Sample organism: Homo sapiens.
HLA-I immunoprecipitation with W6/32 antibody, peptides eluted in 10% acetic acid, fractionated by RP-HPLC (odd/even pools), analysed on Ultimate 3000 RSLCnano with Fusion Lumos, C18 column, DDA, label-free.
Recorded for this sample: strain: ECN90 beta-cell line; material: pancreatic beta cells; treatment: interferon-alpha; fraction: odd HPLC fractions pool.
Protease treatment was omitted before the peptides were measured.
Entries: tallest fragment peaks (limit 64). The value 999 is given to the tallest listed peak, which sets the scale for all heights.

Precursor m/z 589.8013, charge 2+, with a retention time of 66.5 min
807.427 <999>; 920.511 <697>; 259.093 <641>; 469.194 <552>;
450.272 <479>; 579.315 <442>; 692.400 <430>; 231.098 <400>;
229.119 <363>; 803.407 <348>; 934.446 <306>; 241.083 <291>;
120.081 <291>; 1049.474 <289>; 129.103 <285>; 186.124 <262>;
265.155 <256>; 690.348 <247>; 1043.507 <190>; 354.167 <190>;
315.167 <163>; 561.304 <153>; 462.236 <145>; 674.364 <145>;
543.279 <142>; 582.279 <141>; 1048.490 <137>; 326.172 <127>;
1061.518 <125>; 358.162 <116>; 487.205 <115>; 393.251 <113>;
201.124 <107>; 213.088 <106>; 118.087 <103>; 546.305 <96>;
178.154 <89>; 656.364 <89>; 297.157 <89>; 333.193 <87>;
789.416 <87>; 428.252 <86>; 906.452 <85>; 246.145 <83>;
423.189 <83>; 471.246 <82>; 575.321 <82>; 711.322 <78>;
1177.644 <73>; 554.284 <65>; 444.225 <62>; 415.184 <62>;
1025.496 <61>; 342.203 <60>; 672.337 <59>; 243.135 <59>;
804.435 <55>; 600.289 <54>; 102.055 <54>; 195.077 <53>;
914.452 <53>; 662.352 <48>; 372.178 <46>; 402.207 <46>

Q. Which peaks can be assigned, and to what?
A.
mz,ion
118.087,y1 +V
265.155,y2 +F
393.251,y3 +K
450.272,y4 +G
579.315,y5 +E
692.400,y6 +L
807.427,y7 +D
920.511,y8 +I
259.093,b2 +EE
372.178,b3 +I
487.205,b4 +D
600.289,b5 +L
914.452,b8 +EGK
1061.518,b9 +F
561.304,y5-H2O
789.416,y7-H2O
241.083,b2-H2O
354.167,b3-H2O
469.194,b4-H2O
582.279,b5-H2O
711.322,b6-H2O
1043.507,b9-H2O
102.055,a1
231.098,a2
186.124,int(GK)
201.124,int(ID-CO)
229.119,int(ID)
243.135,int(EI)
297.157,int(EGK-H2O)
315.167,int(EGK)
333.193,int(GKF)
342.203,int(IDL)
358.162,int(EID)
415.184,int(DLEG)
428.252,int(LEGK)
462.236,int(EGKF)
471.246,int(EIDL)
120.081,Imm-F

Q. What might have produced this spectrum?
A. EEIDLEGKFV
Conf.: 99%

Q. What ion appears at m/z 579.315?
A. m/z 579.315 is due to y5, that is, the last 5 residues (EGKFV), charge 1+.

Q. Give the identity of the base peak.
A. m/z 807.427 corresponds to y7, i.e. the last 7 residues (DLEGKFV), charge 1+.

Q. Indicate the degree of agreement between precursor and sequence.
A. The error is +1.2 ppm relative to the theoretical m/z of 589.8006.

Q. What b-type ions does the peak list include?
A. b2, b3, b4, b5, b8 and b9.